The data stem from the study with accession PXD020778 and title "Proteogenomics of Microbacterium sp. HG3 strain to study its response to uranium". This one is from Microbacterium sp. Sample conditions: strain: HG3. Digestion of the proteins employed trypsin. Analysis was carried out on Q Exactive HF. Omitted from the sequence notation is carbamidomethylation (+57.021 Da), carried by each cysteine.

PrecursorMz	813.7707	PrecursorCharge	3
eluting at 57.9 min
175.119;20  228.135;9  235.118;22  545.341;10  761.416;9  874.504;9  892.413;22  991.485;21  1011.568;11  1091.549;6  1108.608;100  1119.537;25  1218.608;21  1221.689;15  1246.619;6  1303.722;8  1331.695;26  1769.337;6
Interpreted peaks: y1 175.119, int VQ 228.135, int PH 235.118, y4 545.341, y6 761.416, y7 874.504, b8 892.413, b9 991.485, y8 1011.568, a10 1091.549, y9 1108.608, b10 1119.537, b11 1218.608, y10 1221.689, y11-NH3 1303.722, b12 1331.695
Top hit: RGEYLGDTVQVIPHITDEIKR (almost certain, 99%)
Mods: none | Molecular formula: C107H175N31O34 | Calculated monoisotopic mass: 2438.2918 Da | Mass error: -0.6 ppm | Cleavages seen: 10 of 20 | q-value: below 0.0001 | Measured neutral mass: 2438.290 Da | Residues whose order the peaks leave open: R1-T8, T16-D17, E18-K20